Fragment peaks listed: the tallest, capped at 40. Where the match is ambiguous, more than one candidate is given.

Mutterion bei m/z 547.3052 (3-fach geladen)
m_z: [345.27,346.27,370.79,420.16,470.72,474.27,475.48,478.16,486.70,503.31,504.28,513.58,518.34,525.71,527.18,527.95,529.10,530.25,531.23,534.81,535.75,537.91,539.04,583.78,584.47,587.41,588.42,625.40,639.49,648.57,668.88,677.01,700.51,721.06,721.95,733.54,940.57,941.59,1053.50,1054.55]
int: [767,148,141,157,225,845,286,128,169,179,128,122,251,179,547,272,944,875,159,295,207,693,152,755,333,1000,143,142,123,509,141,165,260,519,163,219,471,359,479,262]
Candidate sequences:
  IGVAQGVDAEIIEGLR [good, 90%]
Modifications: none | Elemental formula: C71H122N20O24 | Calculated monoisotopic mass: 1638.8941 Da | Error: -0.2 ppm | Bonds covered: 7 of 15 | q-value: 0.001 | Precursor neutral mass: 1638.894 Da
Fragment ions:
345.27	y3
370.79	b8++
470.72	b10++
474.27	y4
518.34	b11-H2O++
527.18	b11++
583.78	b12++
587.41	y5
588.42	y5 isotope
625.40	b7
639.49	b13-H2O++
648.57	b13++
677.01	b14++ or y13-H2O++
700.51	y6
733.54	b15++
940.57	b10
941.59	b10 isotope
1053.50	b11
1054.55	b11 isotope

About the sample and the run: The sample is from Clostridioides difficile 050-P50-2011. Conditions of this sample: material: cells (cytoplasmic proteome); genotype: wild type; treatment: low iron; dose: 0.2 µM iron; time: exponential growth phase; medium: Clostridium difficile minimal medium (CDMM). Digestion of the proteins employed trypsin. Spectra were acquired by CID fragmentation; the instrument was LTQ Orbitrap Elite. Fragment tolerance: 0.5 m/z.